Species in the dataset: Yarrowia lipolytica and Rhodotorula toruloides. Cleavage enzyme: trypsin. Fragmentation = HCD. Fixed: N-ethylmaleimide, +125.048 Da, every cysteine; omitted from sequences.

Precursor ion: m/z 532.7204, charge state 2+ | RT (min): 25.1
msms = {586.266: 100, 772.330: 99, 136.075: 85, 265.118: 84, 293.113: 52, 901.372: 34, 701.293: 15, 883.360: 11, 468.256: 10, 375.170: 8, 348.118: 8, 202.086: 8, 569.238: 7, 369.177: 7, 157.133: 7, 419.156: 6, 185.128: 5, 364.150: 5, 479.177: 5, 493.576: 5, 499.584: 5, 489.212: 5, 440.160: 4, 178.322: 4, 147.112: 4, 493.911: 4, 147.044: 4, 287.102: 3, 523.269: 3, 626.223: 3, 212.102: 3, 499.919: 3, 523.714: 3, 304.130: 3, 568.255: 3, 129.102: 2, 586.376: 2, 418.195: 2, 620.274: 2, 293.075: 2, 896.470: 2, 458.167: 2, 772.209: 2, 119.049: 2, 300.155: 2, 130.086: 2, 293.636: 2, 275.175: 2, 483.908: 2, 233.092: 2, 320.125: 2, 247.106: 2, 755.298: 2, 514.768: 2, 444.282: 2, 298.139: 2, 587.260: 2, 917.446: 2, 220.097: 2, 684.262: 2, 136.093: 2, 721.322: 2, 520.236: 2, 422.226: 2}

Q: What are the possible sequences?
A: YEADPNCK (near certain)

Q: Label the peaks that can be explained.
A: 586.266 y4+, 772.330 y6+, 136.075 imm Y, 265.118 a2+, 293.113 b2+, 901.372 y7+, 701.293 y5+, 883.360 y7-H2O+, 375.170 y2+, 569.238 y4-NH3+, 364.150 b3+, 479.177 b4+, 489.212 y3+, 440.160 internal PNC, 147.112 y1+, 212.102 internal PN, 523.714 parent-H2O++, 568.255 y4-H2O+, 129.102 y1-H2O+, 130.086 y1-NH3+, 293.636 y4++, 755.298 y6-NH3+, 684.262 y5-NH3+

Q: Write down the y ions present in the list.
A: y1, y2, y3, y4, y5, y6 and y7.

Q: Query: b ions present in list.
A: b2, b3 and b4.

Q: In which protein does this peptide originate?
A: ATP citrate synthase (Rt10032_c10g4086, A0A511KI61, Rhodotorula toruloides), residues 769 to 776; it is shared, with other genes numbering 3.